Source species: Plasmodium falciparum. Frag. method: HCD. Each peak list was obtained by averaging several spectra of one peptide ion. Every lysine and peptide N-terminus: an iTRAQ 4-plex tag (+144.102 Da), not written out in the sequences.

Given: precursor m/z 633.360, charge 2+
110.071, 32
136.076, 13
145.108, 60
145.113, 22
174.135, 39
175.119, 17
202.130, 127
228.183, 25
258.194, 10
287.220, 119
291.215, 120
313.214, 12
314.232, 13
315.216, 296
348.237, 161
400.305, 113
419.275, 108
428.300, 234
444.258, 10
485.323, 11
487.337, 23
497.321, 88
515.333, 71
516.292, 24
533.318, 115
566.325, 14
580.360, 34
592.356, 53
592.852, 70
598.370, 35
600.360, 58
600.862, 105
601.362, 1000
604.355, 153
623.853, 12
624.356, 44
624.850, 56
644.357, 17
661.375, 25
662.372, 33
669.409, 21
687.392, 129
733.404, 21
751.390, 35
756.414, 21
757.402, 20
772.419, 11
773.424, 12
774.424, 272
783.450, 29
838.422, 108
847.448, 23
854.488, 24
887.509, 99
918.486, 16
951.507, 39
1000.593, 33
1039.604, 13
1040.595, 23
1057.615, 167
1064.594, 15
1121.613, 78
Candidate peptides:
#1 GLLSM[+15.9949]ANAGK	99%
Modified residues: oxidation on M5
Molecular formula: C48[13C]6H96N14[15N]2O16S
Intensity explained: 82%
Bonds covered: 9 of 9
Assignments:
  291.215 y1
  348.237 y2
  419.275 y3
  533.318 y4
  604.355 y5
  751.390 y6
  838.422 y7
  951.507 y8
  1064.594 y9
  202.130 b1
  315.216 b2
  428.300 b3
  515.333 b4
  662.372 b5
  733.404 b6
  847.448 b7
  918.486 b8
  516.292 y4-NH3
  687.392 y6-CH4SO
  774.424 y7-CH4SO
  887.509 y8-CH4SO
  1000.593 y9-CH4SO
  497.321 b4-H2O
  598.370 b5-CH4SO
  644.357 b5-H2O
  669.409 b6-CH4SO
  783.450 b7-CH4SO
  854.488 b8-CH4SO
  174.135 a1
  287.220 a2
  400.305 a3
  487.337 a4
  601.362 p-CH4SO^2+
  624.356 p-H2O^2+
  624.850 p-NH3^2+
  145.108 tag ion